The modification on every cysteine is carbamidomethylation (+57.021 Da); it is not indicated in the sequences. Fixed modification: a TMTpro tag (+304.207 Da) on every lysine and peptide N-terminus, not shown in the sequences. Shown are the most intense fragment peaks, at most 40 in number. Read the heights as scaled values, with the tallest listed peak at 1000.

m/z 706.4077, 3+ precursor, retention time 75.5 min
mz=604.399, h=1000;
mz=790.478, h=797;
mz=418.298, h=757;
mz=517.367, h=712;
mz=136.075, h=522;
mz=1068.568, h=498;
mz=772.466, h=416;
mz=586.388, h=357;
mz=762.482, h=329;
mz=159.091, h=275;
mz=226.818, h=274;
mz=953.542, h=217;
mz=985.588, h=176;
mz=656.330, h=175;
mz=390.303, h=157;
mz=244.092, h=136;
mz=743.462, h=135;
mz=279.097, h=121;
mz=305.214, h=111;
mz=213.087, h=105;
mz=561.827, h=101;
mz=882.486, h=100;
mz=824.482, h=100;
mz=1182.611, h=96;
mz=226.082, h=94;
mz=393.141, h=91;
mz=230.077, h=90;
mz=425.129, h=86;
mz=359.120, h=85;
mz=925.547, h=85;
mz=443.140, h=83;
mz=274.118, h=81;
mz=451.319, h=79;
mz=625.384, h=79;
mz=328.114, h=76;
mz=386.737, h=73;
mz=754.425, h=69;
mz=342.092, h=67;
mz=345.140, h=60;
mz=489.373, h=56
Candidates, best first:
1) LPIDIEHLQESSK | 99%
PTMs: only the fixed ones
Molecular formula: C82[13C]14H159N19[15N]4O29
Error: -0.6 ppm
Intensity explained: 20%
Measured neutral mass: 2116.201 Da
Labelled peaks: 305.214 intact tag, 390.303 a1, 418.298 b1, 451.319 y1, 561.827 b7^2, 625.384 y3, 743.462 b4, 754.425 y4, 882.486 y5, 985.588 b6

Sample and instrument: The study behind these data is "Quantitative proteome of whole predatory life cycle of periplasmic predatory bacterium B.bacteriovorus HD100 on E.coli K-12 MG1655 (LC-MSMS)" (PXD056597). Species of origin: Bdellovibrio bacteriovorus HD100. Sample details: strain: HD100 and K-12 MG1655; material: cell pellet; genotype: wild type; medium: Ca/HEPES buffer. The proteins underwent trypsin digestion. The experiment used Orbitrap Fusion Lumos as its mass spectrometer.